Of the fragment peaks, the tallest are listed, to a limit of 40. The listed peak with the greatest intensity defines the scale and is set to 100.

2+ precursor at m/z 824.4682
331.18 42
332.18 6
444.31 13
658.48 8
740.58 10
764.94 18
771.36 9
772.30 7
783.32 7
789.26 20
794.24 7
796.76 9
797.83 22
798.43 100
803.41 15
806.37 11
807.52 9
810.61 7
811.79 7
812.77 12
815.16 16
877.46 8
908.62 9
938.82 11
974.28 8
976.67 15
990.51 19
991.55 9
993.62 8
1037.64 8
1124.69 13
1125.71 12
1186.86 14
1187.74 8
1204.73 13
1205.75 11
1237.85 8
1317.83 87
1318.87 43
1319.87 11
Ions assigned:
331.18: y3
444.31: y4
658.48: y6
908.62: y8
1037.64: y9
1124.69: y10
1237.85: y11
877.46: b8
990.51: b9
1204.73: b11
1317.83: b12
740.58: y13++ or b7
991.55: b9 M+1
1205.75: b11 M+1
1318.87: b12 M+1
Putative peptide: [Delta:H(2)C(2)]-AALELSEHITLIPSK (toss-up)

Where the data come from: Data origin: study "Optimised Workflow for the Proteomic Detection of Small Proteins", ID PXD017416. Sample species: Bacillus subtilis subsp. subtilis str. 168. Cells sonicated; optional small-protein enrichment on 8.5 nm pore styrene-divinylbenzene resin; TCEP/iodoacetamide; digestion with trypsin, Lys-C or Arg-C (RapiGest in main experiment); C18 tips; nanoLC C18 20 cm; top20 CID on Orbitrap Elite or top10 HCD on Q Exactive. Sample conditions: strain: 168 trp+; material: cells (intracellular proteins); extract: Lys-C digest; method: LTQ Orbitrap Elite, CID. The proteins were cleaved with trypsin. The fragments were produced by CID. Fragment tolerance: 0.5 m/z.